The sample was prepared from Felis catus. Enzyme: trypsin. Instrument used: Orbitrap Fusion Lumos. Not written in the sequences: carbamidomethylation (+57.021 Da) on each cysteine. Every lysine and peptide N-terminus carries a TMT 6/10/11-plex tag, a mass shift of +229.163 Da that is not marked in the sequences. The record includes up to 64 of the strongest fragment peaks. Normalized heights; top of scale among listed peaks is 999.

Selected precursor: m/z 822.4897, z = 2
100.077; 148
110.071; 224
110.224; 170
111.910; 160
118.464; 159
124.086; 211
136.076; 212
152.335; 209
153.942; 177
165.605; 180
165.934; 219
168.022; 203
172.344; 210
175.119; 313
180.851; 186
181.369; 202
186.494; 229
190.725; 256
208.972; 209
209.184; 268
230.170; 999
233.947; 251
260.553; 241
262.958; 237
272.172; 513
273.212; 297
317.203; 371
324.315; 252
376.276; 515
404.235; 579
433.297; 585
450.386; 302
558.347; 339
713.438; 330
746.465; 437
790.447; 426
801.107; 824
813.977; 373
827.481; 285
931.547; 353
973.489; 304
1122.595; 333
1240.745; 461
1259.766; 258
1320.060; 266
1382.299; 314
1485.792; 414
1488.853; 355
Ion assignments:
ion	m/z
y1	376.276
y2	433.297
y5	746.465
y7	931.547
y10	1240.745
b1	317.203
b2	404.235
b5	713.438
b6	827.481
precursor-NH3^2	813.977
whole tag	230.170
Match: SSPLVNAALEGK (0.99)
PTMs: only the fixed ones | Monoisotopic mass: 1642.9660 Da | Mass error: -0.7 ppm | Matched intensity: 34% | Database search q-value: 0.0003 | Protein match: VWFA domain-containing protein (VWA8, A0ABI7Y807) | Position in protein: 498-509 | Species: Felis catus | Measured neutral mass: 1642.965 Da | Stretches of unproven order: P3-V5, A8-E10